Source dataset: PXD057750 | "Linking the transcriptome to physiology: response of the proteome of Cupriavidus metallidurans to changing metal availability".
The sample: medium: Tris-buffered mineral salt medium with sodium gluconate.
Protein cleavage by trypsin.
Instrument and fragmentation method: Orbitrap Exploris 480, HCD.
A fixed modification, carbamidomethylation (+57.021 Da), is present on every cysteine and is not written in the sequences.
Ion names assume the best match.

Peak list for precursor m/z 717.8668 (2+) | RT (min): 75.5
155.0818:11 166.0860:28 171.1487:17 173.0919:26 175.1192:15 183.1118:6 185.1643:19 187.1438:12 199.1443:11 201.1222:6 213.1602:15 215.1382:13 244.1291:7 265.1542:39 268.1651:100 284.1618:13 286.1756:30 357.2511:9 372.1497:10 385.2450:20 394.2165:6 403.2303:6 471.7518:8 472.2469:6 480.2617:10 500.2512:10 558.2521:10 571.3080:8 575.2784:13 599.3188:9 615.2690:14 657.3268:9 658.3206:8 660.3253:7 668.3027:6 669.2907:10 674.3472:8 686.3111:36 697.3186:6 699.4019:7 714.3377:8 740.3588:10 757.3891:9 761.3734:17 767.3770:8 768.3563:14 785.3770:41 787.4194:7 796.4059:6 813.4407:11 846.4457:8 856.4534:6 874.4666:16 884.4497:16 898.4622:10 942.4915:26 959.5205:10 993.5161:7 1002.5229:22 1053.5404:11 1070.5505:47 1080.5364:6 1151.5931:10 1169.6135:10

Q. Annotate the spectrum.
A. 175.1192: y1, 183.1118: b2-H2O, 201.1222: b2, 284.1618: b3-H2O, 403.2303: y3, 500.2512: y4-H2O, 660.3253: y6, 674.3472: b7, 757.3891: b8-H2O, 761.3734: y7, 846.4457: b9, 856.4534: y8-H2O, 874.4666: y8, 1002.5229: y10

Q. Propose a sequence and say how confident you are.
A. ISTMGAITAADIDR
Confidence in the match: 99%
Lower-ranked matches: none close

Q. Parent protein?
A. 2-aminoethylphosphonate--pyruvate transaminase (phnW, Q1LMD7), residues 331 to 344.

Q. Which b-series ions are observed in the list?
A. b2, b7 and b9.